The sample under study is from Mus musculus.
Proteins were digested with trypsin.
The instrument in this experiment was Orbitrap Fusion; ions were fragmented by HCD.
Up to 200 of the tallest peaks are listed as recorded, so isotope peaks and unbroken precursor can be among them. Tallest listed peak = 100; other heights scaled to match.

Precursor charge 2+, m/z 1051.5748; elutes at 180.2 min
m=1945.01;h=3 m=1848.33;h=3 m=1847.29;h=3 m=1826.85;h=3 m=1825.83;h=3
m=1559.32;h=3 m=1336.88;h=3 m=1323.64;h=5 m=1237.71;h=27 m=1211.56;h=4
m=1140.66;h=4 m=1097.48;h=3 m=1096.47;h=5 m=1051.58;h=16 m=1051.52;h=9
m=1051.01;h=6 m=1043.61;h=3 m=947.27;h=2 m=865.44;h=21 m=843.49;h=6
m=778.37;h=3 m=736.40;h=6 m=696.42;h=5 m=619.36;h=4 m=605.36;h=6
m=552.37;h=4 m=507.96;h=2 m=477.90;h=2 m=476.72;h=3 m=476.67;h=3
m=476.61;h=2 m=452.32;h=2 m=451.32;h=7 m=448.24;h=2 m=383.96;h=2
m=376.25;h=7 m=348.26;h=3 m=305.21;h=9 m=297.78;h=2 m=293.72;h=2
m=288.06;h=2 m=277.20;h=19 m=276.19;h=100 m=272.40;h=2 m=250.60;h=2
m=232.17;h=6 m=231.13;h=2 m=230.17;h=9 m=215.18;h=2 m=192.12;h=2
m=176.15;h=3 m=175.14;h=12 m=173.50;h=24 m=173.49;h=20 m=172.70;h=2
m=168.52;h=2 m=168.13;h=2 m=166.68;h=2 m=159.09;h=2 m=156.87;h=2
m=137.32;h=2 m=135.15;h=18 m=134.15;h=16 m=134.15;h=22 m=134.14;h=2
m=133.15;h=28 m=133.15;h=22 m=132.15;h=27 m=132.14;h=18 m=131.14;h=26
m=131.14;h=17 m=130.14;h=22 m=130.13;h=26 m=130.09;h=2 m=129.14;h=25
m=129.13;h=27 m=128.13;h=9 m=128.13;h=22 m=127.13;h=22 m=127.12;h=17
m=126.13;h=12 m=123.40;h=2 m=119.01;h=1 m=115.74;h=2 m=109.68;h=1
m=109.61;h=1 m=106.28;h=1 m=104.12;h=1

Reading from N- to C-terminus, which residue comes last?
Lysine, symbol K.

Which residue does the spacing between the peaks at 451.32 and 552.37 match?
The distance between the peaks is 101.05, which fits the residue mass of threonine (T), 101.05.

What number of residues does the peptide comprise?
Residue count: 15.

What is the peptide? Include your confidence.
[TMTpro]-ATAGMEPPSLFGSTK[TMTpro] (confidence 0.99)

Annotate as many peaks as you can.
tag reporter: 126.13
tag reporter: 127.12
tag reporter: 127.13
tag reporter: 128.13
tag reporter: 128.13
tag reporter: 129.13
tag reporter: 129.14
tag reporter: 130.13
tag reporter: 130.14
tag reporter: 131.14
tag reporter: 131.14
tag reporter: 132.14
tag reporter: 132.15
tag reporter: 133.15
tag reporter: 133.15
tag reporter: 134.14
tag reporter: 134.15
tag reporter: 134.15
tag reporter: 135.15
cleaved tag: 305.21
a1: 348.26
b1: 376.25
y1: 451.32
y1 13C: 452.32
y2: 552.37
b4: 605.36
y9++: 619.36
y4: 696.42
b5: 736.40
y5: 843.49
b6: 865.44
y7: 1043.61
precursor++: 1051.58
y8: 1140.66
y9: 1237.71

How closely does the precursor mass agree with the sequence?
The calculated value is m/z 1051.5760, and the resulting error is -1.2 ppm.

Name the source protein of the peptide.
Nuclear pore complex protein Nup50 (Nup50, Q9JIH2), residues 215 to 229.